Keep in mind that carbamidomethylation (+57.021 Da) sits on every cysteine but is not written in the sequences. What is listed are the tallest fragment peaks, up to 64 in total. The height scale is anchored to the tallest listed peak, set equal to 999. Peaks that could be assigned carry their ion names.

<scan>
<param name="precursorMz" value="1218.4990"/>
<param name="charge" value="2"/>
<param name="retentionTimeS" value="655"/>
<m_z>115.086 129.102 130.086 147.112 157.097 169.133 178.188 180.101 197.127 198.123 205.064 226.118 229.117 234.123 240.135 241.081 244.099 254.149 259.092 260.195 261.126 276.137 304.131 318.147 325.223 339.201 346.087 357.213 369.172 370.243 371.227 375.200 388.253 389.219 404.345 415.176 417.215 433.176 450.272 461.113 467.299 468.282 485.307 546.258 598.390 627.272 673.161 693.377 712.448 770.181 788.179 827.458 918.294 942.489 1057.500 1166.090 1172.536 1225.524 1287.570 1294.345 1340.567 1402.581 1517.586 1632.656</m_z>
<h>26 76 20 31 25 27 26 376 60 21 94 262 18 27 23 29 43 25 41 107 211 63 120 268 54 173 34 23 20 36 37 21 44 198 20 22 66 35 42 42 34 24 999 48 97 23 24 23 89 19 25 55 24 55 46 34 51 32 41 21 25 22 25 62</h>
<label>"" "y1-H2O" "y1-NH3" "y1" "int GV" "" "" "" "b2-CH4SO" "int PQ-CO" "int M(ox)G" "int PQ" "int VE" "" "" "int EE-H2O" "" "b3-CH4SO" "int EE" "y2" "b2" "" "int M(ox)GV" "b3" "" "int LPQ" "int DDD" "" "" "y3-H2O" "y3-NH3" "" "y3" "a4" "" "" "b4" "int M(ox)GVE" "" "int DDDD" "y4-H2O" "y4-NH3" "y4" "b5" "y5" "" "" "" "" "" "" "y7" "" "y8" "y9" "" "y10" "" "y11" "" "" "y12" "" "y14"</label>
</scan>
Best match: IM(ox)GVEEEDDDDDDDDNLPQLK
Estimated confidence: high
Also possible: none
PTMs: oxidation on M2; Theoretical neutral mass: 2434.9806 Da; Bond coverage: 16 of 20; Precursor neutral mass: 2434.983 Da

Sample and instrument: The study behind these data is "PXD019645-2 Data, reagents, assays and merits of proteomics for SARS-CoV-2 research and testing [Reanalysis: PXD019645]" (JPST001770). The proteins underwent trypsin digestion. MS used: Orbitrap Fusion Lumos.